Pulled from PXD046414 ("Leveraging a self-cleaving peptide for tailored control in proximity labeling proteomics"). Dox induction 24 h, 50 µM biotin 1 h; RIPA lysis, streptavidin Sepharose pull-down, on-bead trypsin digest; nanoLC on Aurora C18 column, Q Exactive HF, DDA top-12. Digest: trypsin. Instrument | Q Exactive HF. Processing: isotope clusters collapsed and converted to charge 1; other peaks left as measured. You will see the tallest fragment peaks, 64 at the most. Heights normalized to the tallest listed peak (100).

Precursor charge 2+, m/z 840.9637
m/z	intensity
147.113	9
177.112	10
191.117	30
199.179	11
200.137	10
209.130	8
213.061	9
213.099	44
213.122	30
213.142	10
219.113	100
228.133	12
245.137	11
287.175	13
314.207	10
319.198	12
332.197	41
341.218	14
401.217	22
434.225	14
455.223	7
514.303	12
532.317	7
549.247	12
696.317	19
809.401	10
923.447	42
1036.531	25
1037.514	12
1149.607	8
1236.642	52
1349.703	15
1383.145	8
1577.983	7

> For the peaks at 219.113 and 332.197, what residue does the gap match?
With a residue mass of 113.084, leucine or isoleucine (L/I) matches the gap of 113.084.

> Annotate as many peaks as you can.
y1 at 147.11, y3 at 319.20, y4 at 434.23, y5 at 549.25, y6 at 696.32, y7 at 809.40, y8 at 923.45, y9 at 1036.53, y10 at 1149.61, y11 at 1236.64, b2 at 219.11, b3 at 332.20, b5 at 532.32, b5-H2O at 514.30, a2 at 191.12, internal-LN at 228.13, internal-LIS at 314.21, internal-LLN at 341.22

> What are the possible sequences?
1. AFLISLLNLFDDTAK | almost certain

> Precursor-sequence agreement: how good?
The calculated m/z comes out at 840.9640, for an error of -0.3 ppm.

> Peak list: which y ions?
y1, y3, y4, y5, y6, y7, y8, y9, y10 and y11.

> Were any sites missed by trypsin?
Count: 0.